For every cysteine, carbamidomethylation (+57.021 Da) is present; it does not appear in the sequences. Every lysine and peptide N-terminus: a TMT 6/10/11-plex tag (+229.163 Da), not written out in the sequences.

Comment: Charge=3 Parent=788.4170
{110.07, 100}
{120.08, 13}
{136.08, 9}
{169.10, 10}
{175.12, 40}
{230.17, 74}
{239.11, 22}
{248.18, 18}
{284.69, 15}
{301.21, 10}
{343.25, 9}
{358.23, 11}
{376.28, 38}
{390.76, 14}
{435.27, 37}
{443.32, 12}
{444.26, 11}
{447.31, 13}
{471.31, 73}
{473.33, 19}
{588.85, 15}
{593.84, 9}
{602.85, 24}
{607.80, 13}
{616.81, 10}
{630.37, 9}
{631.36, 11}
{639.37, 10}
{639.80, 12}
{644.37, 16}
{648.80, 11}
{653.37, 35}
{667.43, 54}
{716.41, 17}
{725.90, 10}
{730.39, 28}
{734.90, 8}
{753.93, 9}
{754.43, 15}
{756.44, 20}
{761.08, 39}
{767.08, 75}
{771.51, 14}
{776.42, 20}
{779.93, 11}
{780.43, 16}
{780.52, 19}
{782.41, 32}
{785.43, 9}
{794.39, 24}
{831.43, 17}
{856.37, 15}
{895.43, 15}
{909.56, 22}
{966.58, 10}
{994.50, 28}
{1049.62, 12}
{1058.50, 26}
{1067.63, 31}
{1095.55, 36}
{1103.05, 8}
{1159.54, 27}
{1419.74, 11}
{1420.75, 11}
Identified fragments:
- y1 +R, 175.12
- y3 +IF, 435.27
- y6 +PM[Oxidation]D, 794.39
- y7 +T, 895.43
- y8 +Y, 1058.50
- y9 +T, 1159.54
- y10^2+ +H, 648.80
- b1 +A, 301.21
- b2 +G, 358.23
- b3 +I, 471.31
- b5 +PV, 667.43
- b6 +I, 780.52
- b7 +E, 909.56
- b8 +G, 966.58
- b9 +T, 1067.63
- b10^2+ +H, 602.85
- b11^2+ +T, 653.37
- b12^2+ +Y, 734.90
- b13^2+ +T, 785.43
- y6-CH4SO, 730.39
- y7-CH4SO, 831.43
- y9-CH4SO, 1095.55
- y10-CH4SO^2+, 616.81
- y10-H2O^2+, 639.80
- y17-H2O^2+, 994.50
- b9-H2O, 1049.62
- b10-H2O^2+, 593.84
- b11-H2O^2+, 644.37
- b12-H2O^2+, 725.90
- b13-H2O^2+, 776.42
- a3, 443.32
- p-CH4SO^3+, 767.08
- p-H2O^3+, 782.41
- int. TH, 239.11
- immonium H, 110.07
- immonium F, 120.08
- immonium Y, 136.08
- cleaved tag, 230.17
Call: AGIPVIEGTHTYTPM[Oxidation]DIFR
Match confidence: 99%
Lower-ranked matches: none
Modifications: oxidation on M15
Chemical formula: C104[13C]4H168N25[15N]O31S
Share of listed intensity explained: 72%

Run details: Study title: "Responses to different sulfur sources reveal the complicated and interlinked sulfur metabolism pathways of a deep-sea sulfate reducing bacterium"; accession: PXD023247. The biological source of the sample is Oceanidesulfovibrio marinus. The sample: run type: fraction series; strain: CS1; material: cells. Proteolytic enzyme: trypsin. Which instrument and fragmentation? Q Exactive Plus and HCD.